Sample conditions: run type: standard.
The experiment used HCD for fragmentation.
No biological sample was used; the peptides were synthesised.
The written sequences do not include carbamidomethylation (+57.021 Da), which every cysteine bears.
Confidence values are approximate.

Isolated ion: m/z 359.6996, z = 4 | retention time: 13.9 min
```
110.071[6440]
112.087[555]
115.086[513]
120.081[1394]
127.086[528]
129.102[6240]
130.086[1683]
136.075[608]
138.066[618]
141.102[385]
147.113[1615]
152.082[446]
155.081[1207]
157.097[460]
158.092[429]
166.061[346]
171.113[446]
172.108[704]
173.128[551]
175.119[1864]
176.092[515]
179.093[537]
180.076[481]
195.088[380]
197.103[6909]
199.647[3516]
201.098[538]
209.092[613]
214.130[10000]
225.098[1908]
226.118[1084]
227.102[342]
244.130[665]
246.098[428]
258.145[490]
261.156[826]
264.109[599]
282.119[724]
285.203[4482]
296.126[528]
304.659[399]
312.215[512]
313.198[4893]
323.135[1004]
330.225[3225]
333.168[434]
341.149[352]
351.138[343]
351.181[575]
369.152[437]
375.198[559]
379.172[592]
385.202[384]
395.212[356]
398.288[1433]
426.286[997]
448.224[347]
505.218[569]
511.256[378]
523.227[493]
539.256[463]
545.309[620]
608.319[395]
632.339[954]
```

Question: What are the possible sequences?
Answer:
1) GRVIPGSHSGINNK, 99%

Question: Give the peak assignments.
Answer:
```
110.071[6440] imm H
112.087[555] imm R-NH3
115.086[513] n/a
120.081[1394] n/a
127.086[528] internal PG-CO
129.102[6240] y(1)-H2O
130.086[1683] y(1)-NH3
136.075[608] n/a
138.066[618] n/a
141.102[385] n/a
147.113[1615] y(1)
152.082[446] n/a
155.081[1207] internal PG
157.097[460] n/a
158.092[429] n/a
166.061[346] n/a
171.113[446] internal GI
172.108[704] n/a
173.128[551] n/a
175.119[1864] n/a
176.092[515] n/a
179.093[537] n/a
180.076[481] n/a
195.088[380] n/a
197.103[6909] b(2)-NH3
199.647[3516] n/a
201.098[538] n/a
209.092[613] n/a
214.130[10000] b(2)
225.098[1908] internal SH
226.118[1084] n/a
227.102[342] n/a
244.130[665] y(2)-NH3
246.098[428] n/a
258.145[490] internal SGI
261.156[826] y(2)
264.109[599] internal GSH-H2O
282.119[724] internal GSH
285.203[4482] a(3)
296.126[528] n/a
304.659[399] n/a
312.215[512] n/a
313.198[4893] b(3)
323.135[1004] n/a
330.225[3225] n/a
333.168[434] n/a
341.149[352] n/a
351.138[343] n/a
351.181[575] n/a
369.152[437] internal GSHS
375.198[559] y(3)
379.172[592] internal PGSH
385.202[384] y(7)^2
395.212[356] n/a
398.288[1433] a(4)
426.286[997] b(4)
448.224[347] y(9)-H2O^2
505.218[569] n/a
511.256[378] n/a
523.227[493] internal PGSHSG
539.256[463] n/a
545.309[620] y(5)
608.319[395] n/a
632.339[954] y(6)
```